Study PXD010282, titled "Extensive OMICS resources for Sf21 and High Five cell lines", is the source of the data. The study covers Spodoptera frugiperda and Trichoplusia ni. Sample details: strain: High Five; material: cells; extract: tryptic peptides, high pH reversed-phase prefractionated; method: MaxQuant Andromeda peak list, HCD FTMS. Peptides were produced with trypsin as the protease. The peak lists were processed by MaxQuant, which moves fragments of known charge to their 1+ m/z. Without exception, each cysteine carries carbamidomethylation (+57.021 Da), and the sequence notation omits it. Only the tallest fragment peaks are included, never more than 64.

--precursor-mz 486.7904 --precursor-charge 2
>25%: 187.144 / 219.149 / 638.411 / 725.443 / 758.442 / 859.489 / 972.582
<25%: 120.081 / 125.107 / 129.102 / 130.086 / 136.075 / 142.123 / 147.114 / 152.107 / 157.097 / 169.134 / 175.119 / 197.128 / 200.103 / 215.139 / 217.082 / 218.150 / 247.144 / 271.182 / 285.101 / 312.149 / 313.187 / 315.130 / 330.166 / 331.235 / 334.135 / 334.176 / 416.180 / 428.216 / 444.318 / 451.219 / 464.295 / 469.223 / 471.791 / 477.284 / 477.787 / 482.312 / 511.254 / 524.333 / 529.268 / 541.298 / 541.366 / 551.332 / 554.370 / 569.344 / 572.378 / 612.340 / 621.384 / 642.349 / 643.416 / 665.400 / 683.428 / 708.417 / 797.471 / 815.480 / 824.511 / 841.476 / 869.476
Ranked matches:
1) LTDAQILAK [0.99]
Theoretical neutral mass: 971.5651 Da; Precursor error: +1.1 ppm; Matched intensity: 41%; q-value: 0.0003; Protein match: Replication factor C subunit 2 (LOC113500325, A0A7E5W8B9); Protein's organism: Trichoplusia ni; Measured neutral mass: 971.566 Da
What each peak is: 758.442 y7, 859.489 y8, 187.144 a2, 643.416 y6, 331.235 y3, 428.216 DAQI internal, 215.139 b2, 315.130 DAQ internal, 218.150 y2, 444.318 y4, 529.268 b5, 147.114 y1, 841.476 y8-18, 416.180 TDAQ internal, 572.378 y5, 313.187 AQI internal, 477.787 prec-18(2+), 129.102 y1-18, 642.349 b6, 130.086 y1-17, 197.128 b2-18, 511.254 b5-18, 330.166 b3